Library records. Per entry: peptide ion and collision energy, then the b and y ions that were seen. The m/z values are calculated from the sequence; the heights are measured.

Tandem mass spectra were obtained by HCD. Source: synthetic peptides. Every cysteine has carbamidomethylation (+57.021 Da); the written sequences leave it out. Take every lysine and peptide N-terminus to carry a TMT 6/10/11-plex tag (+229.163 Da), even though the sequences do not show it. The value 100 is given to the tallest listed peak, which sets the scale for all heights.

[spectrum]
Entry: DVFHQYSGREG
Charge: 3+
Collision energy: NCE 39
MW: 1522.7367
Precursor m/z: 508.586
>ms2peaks
205.082  2 "y2"
345.197  54 "b1"
361.183  2 "y3"
364.700  12 "b4^2"
418.204  9 "y4"
428.729  13 "b5^2"
444.266  74 "b2"
467.212  3 "y8^2"
505.237  37 "y5"
591.334  100 "b3"
668.300  51 "y6"
728.393  11 "b4"
796.358  27 "y7"
933.417  3 "y8"

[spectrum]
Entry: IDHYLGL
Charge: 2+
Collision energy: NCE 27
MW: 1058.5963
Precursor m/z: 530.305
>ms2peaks
132.102  2 "y1"
189.123  6 "y2"
302.207  10 "y3"
379.705  100 "b4^2"
436.247  53 "b5^2"
458.281  7 "b2"
464.758  36 "b6^2"
595.340  44 "b3"
758.403  16 "b4"
871.488  1 "b5"

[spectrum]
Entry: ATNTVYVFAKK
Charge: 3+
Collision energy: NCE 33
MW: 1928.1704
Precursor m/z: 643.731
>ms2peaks
301.207  64 "b1"
367.270  21 "y2^2"
376.276  73 "y1"
402.255  23 "b2"
402.789  30 "y3^2"
476.323  100 "y4^2"
516.298  29 "b3"
525.857  43 "y5^2"
607.389  86 "y6^2"
617.346  64 "b4"
656.923  47 "y7^2"
707.447  31 "y8^2"
716.414  100 "b5"
733.534  40 "y2"
764.469  42 "y9^2"
777.458  56 "b10^2"
804.571  56 "y3"
814.992  67 "y10^2"
879.477  80 "b6"
951.639  63 "y4"
978.546  33 "b7"
1050.708  22 "y5"
1125.614  9 "b8"
1213.771  27 "y6"

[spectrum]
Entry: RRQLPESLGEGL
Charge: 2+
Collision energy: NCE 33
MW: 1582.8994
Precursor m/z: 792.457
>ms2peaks
132.102  4 "y1"
189.123  7 "y2"
386.271  7 "b1"
488.271  2 "y5"
505.309  76 "b6^2"
542.372  9 "b2"
548.825  10 "b7^2"
575.304  3 "y6"
605.367  13 "b8^2"
633.878  10 "b9^2"
670.431  5 "b3"
698.399  100 "b10^2"
726.910  32 "b11^2"
801.399  21 "y8"
914.483  5 "y9"
1198.643  7 "y11"

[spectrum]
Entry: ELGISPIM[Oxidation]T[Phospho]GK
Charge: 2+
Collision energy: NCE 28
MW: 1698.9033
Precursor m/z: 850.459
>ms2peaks
359.213  41 "b1"
376.276  28 "y1"
433.297  100 "y2"
472.297  33 "b2"
529.318  27 "b3"
614.311  4 "y3"
642.402  60 "b4"
729.434  75 "b5"
939.571  15 "b7"
971.483  12 "y6"
1058.516  9 "y7"
1086.607  8 "b8"
1341.705  5 "y10"

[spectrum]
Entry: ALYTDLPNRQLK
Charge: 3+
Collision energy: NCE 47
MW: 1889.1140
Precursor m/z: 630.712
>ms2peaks
301.207  100 "b1"
376.276  48 "y1"
387.263  2 "y4^2"
414.291  57 "b2"
444.285  2 "y5^2"
489.360  22 "y2"
492.811  9 "y6^2"
549.353  31 "y7^2"
577.355  20 "b3"
617.418  13 "y3"
678.402  7 "b4"
738.922  1 "y10^2"
793.429  56 "b5"
906.513  6 "b6"
984.615  3 "y6"
1097.699  3 "y7"

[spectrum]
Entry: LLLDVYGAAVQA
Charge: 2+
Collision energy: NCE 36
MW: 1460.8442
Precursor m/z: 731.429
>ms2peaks
218.114  13 "y2"
343.254  6 "b1"
456.338  11 "b2"
569.422  10 "b3"
684.449  74 "b4"
783.518  100 "b5"
946.581  22 "b6"
1003.603  53 "b7"
1074.640  50 "b8"
1145.677  43 "b9"
1244.745  9 "b10"

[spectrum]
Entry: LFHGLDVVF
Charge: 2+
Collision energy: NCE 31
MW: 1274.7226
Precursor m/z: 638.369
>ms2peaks
265.155  1 "y2"
342.705  6 "b4^2"
399.247  4 "b5^2"
456.761  100 "b6^2"
490.323  2 "b2"
506.295  19 "b7^2"
555.829  3 "b8^2"
627.382  2 "b3"
684.403  1 "b4"
912.514  4 "b6"
1011.582  2 "b7"

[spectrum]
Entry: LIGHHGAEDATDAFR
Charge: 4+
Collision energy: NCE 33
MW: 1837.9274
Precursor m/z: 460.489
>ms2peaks
175.119  21 "y1"
305.850  1 "b7^3"
322.187  22 "y2"
325.713  1 "b4^2"
343.254  9 "b1"
348.864  3 "b8^3"
387.207  9 "b9^3"
393.224  58 "y3"
394.242  22 "b5^2"
422.753  34 "b6^2"
444.568  2 "b11^3"
456.338  8 "b2"
458.272  25 "b7^2"
508.251  62 "y4"
513.360  17 "b3"
522.793  24 "b8^2"
580.307  100 "b9^2"
609.299  21 "y5"
615.825  18 "b10^2"
650.419  38 "b4"
680.336  2 "y6"
723.862  1 "b12^2"
787.478  3 "b5"

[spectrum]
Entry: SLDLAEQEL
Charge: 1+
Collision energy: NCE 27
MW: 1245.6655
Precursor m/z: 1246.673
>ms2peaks
317.202  12 "b1"
389.203  2 "y3"
430.286  21 "b2"
545.313  100 "b3"
658.397  59 "b4"
702.367  1 "y6"
729.434  73 "b5"
858.477  88 "b6"
930.478  2 "y8"
986.536  61 "b7"
1115.578  76 "b8"

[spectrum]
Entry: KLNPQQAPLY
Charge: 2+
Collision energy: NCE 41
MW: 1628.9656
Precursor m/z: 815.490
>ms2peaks
182.081  4 "y1"
295.165  15 "y2"
392.218  15 "y3"
463.255  2 "y4"
520.337  100 "b5^2"
584.366  68 "b6^2"
587.428  59 "b1"
619.885  14 "b7^2"
700.512  23 "b2"
814.555  78 "b3"
911.608  5 "b4"
1039.666  21 "b5"
1167.725  12 "b6"
1238.762  3 "b7"

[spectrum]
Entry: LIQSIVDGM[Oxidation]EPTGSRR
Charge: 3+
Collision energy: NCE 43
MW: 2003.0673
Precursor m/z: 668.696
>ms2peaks
166.114  7 "y2^2"
175.119  95 "y1"
209.630  2 "y3^2"
238.140  22 "y4^2"
288.664  4 "y5^2"
331.220  6 "y2"
337.191  96 "y6^2"
343.254  100 "b1"
401.712  10 "y7^2"
418.252  4 "y3"
456.338  83 "b2"
475.274  8 "y4"
503.740  10 "y9^2"
576.321  8 "y5"
584.397  68 "b3"
671.429  97 "b4"
673.374  21 "y6"
784.513  27 "b5"
802.417  3 "y7"
998.608  12 "b7"
1055.630  6 "b8"